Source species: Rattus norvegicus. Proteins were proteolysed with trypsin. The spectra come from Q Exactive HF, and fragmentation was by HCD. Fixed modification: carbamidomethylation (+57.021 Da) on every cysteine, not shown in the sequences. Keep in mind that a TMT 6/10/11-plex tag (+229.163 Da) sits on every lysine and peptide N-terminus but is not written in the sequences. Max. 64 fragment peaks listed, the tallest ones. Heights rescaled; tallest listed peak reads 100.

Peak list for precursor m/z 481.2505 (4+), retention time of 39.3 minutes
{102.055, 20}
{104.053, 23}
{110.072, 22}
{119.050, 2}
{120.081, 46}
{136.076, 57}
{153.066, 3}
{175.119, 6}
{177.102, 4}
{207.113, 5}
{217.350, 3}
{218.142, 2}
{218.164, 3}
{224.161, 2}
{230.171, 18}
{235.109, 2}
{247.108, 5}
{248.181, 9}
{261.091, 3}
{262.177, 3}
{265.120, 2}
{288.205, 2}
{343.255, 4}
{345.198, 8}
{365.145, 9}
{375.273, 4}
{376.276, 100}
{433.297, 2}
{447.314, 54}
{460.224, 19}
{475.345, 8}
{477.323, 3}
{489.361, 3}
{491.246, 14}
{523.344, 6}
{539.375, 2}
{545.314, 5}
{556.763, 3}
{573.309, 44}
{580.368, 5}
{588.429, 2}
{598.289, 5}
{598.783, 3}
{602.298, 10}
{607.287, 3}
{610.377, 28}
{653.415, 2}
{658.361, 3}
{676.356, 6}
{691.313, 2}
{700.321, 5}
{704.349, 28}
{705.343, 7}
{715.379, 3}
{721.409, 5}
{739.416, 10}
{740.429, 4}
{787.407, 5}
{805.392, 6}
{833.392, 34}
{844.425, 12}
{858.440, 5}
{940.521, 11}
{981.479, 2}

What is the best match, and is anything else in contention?
AEGDIEHMTEGFK
Probability correct: 0.99

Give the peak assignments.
[(376.276, "y1"), (523.344, "y2"), (262.177, "y2++"), (580.368, "y3"), (602.298, "b4"), (715.379, "b5"), (844.425, "b6"), (981.479, "b7"), (491.246, "b7++"), (556.763, "b8++"), (607.287, "b9++"), (700.321, "b11++"), (598.289, "b9-H2O++"), (691.313, "b11-H2O++"), (102.055, "E immonium"), (104.053, "M immonium"), (110.072, "H immonium"), (120.081, "F immonium"), (230.171, "intact tag")]

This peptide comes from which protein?
Ataxin-10 (Atxn10, Q9ER24), residues 359 to 371.

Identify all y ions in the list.
y1, y2 and y3.

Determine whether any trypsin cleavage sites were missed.
No, none.

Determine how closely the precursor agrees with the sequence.
Calculated m/z: 481.2487; error: +3.7 ppm.